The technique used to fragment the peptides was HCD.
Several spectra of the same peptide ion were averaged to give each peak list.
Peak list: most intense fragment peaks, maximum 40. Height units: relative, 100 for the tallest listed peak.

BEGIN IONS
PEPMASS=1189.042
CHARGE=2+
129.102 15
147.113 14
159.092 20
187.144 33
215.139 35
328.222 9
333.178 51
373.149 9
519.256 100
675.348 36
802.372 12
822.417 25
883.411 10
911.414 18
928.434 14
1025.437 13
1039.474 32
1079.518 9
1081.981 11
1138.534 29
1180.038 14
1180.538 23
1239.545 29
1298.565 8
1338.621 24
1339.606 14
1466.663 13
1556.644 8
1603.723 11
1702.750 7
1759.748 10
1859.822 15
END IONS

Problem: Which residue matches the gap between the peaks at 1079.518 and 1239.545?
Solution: Taking the difference yields 160.027, in agreement with cysteine (C) with carbamidomethylation, residue mass 160.031.

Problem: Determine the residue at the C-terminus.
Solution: Lysine, symbol K.

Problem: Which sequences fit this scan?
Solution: TLLSDEDHQVC[Carbamidomethyl]EQFGVWGEK (firm, 99%)

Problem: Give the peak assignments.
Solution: {"129.102": "y1-H2O", "147.113": "y1", "159.092": "W immonium", "187.144": "a2", "215.139": "b2", "328.222": "b3", "333.178": "y3", "373.149": "internal-WGE", "519.256": "y4", "675.348": "y6", "802.372": "y13++", "822.417": "y7", "883.411": "a8", "911.414": "b8", "1025.437": "y17++", "1039.474": "b9", "1079.518": "y9", "1081.981": "y18++", "1138.534": "b10", "1180.038": "precursor-H2O++", "1180.538": "precursor-NH3++", "1239.545": "y10", "1298.565": "b11", "1338.621": "y11", "1339.606": "y11 isotope", "1466.663": "y12", "1603.723": "y13", "1702.750": "b14", "1759.748": "b15"}